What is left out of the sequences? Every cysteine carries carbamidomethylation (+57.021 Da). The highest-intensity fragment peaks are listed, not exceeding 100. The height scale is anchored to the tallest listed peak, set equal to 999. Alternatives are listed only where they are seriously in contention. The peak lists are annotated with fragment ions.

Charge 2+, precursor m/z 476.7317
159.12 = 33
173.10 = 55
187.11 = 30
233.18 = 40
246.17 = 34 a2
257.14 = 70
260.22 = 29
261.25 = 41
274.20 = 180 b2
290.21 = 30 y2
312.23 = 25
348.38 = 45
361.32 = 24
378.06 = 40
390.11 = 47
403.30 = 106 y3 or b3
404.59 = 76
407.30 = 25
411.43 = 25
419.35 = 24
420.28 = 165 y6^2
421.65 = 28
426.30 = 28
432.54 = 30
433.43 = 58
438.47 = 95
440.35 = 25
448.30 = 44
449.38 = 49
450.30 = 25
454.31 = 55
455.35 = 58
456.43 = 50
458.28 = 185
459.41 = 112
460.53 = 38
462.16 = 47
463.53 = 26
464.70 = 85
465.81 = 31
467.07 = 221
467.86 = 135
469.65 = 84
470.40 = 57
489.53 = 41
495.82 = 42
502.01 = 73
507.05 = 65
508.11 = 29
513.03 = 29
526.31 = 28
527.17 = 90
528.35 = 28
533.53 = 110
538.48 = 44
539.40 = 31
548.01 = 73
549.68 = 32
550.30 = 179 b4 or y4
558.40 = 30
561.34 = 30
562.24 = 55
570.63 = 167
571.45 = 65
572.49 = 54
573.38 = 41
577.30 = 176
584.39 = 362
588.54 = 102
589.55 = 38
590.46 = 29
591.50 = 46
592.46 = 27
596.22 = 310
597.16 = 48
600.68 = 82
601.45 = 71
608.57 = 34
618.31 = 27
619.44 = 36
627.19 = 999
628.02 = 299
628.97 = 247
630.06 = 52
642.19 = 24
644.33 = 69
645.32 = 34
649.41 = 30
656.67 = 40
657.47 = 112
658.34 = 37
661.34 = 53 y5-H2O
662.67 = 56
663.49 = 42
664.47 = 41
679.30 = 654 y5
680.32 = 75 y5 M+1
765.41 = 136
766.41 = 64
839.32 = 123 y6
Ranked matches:
* ICEFLDR, very high
PTMs: only the fixed ones
Precursor error: +0.5 ppm
Matched intensity: 19%
Order not shown by the fragments: E3-L5, D6-R7

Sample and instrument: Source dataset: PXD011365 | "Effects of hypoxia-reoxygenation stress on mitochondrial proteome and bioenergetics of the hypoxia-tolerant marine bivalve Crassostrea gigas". The sample is from Magallana gigas. Sample details: material: gill mitochondria; extract: phosphoprotein-enriched mitochondrial proteins. enzyme=trypsin. Expect fragment mass errors of up to 0.5 m/z.